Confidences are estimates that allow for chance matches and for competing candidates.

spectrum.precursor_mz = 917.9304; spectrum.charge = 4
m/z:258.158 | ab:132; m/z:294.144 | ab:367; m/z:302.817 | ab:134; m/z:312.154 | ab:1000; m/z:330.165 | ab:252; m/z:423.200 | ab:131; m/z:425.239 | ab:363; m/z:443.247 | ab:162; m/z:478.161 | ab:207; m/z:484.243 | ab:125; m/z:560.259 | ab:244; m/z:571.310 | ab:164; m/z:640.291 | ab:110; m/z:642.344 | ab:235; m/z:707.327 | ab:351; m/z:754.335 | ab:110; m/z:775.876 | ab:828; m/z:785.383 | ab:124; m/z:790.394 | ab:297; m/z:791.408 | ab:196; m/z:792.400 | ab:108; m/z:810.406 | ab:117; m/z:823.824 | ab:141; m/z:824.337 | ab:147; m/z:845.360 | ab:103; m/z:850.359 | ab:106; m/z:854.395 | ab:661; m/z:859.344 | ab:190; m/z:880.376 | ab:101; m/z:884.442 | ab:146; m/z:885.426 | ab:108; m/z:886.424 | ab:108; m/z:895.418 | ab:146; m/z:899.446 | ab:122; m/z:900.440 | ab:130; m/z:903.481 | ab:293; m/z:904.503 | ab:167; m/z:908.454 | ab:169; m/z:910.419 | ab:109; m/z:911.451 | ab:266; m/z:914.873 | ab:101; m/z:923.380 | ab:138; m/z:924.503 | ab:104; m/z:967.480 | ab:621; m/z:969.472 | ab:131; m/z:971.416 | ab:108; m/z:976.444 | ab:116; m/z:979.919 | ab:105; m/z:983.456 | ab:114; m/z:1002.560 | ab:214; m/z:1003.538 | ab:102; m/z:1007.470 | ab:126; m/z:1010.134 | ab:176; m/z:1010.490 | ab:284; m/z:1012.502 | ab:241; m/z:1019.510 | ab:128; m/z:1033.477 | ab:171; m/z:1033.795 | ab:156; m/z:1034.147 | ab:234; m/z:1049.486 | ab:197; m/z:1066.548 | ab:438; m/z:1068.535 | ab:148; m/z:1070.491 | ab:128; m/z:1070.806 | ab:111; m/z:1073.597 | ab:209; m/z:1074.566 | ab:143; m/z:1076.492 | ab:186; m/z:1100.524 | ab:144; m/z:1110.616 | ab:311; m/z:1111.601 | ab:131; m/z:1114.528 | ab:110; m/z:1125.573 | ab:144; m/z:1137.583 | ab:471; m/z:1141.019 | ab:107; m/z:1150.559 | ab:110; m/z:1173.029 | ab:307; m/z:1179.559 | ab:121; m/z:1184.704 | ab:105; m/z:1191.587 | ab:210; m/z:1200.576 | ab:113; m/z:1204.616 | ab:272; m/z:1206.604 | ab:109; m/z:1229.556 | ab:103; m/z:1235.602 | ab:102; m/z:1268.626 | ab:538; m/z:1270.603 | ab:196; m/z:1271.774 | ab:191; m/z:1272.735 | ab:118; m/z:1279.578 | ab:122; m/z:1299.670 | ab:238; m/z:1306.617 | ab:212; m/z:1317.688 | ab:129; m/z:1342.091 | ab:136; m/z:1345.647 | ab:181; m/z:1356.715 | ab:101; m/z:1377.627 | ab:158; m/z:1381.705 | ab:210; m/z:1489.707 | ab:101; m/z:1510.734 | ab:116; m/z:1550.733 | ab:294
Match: (+42.01)-ISSIQATTAAGSGHPTSC(+57.02)C(+57.02)SAAEIMAVLFFHTM(+15.99)R (0.85); else something unlisted (0.15)
Formula: C155H246N44O51S4
Calculated mass: 3667.6891 Da
Error: +0.9 ppm
Backbone bonds with an ion: 15 of 33
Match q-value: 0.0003
Source protein: Transketolase (Tkt, P40142)
Location: 24-57
Species: Mus musculus
Residues whose order the peaks leave open: I1-S3, T7-A10, G11-H14, P15-E23, T32-R34
Identified fragments:
| m/z | ion |
|---|---|
| 423.200 | y3 |
| 560.259 | y4 |
| 707.327 | y5 |
| 854.395 | y6 |
| 967.480 | y7 |
| 484.243 | y7^2 |
| 1066.548 | y8 |
| 1137.583 | y9 |
| 1268.626 | y10 |
| 1381.705 | y11 |
| 1173.029 | y20^2 |
| 1342.091 | y24^2 |
| 1033.477 | y29^3 |
| 330.165 | b3 |
| 443.247 | b4 |
| 571.310 | b5 |
| 642.344 | b6 |
| 790.394 | y6-CH4SO |
| 903.481 | y7-CH4SO |
| 312.154 | b3-H2O |
| 425.239 | b4-H2O |

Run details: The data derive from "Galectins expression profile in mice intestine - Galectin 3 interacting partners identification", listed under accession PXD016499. Source species: Mus musculus. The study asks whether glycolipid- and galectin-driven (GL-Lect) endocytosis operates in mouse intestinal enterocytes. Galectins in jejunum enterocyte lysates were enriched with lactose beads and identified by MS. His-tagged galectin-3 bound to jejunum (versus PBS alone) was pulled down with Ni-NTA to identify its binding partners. Conditions of this sample: strain: C57BL/6; material: jejunum enterocytes. Protein cleavage by trypsin. Fragmentation: HCD.